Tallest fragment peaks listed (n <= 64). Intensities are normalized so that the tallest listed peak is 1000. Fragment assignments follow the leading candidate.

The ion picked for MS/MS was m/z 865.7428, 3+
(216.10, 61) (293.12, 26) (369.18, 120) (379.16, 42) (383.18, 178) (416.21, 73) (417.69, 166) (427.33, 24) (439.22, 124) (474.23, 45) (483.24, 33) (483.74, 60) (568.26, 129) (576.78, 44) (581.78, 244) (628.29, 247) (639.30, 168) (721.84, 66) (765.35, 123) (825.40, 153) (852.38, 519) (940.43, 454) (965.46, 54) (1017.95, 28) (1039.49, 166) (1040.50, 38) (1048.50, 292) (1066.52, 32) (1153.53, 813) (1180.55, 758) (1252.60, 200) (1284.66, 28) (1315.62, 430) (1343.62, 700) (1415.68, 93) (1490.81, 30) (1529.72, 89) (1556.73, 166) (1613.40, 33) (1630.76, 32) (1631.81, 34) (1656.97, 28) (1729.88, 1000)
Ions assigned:
| m/z | ion |
|---|---|
| 1153.53 | y10 |
| 1180.55 | b10 |
| 1343.62 | b11 |
| 852.38 | b7 |
| 940.43 | y8 |
| 1315.62 | a11 |
| 1048.50 | b9-H2O |
| 628.29 | b5 |
| 581.78 | b10-H2O(2+) |
| 1252.60 | y11 |
| 383.18 | b6(2+) |
| 639.30 | y5 |
| 417.69 | b7-H2O(2+) |
| 1039.49 | y9 |
| 1556.73 | b13 |
| 825.40 | y7 |
| 568.26 | y4 |
| 439.22 | y3 |
| 765.35 | b6 |
| 1415.68 | y12 |
| 1529.72 | y13 |
| 416.21 | b3 |
| 721.84 | b12(2+) |
| 216.10 | int. TN |
| 965.46 | b8 |
| 474.23 | b8-H2O(2+) |
| 379.16 | int. TNY |
| 483.24 | b8(2+) |
| 1630.76 | y14 |
| 1066.52 | b9 |
Candidate peptides:
1. RMQPDHSITNYVNVDSVAEYEK (prob. 99%)
Molecular formula: C111H171N31O39S
Monoisotopic mass: 2594.2071 Da
Error: -0.2 ppm
Explained intensity: 82%
Backbone bonds with an ion: 15 of 21
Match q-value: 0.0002
Protein's organism: Nitrososphaera viennensis

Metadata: The specimen is from Nitrososphaera viennensis EN76. Sample conditions: strain: EN76; material: cells; treatment: copper limitation (TETA chelator); time: 13 days; extract: TRIzol protein extract. The proteins had been digested by trypsin. Mass spectrometer used: Q Exactive Plus. Processing: isotope clusters collapsed and converted to charge 1; other peaks left as measured.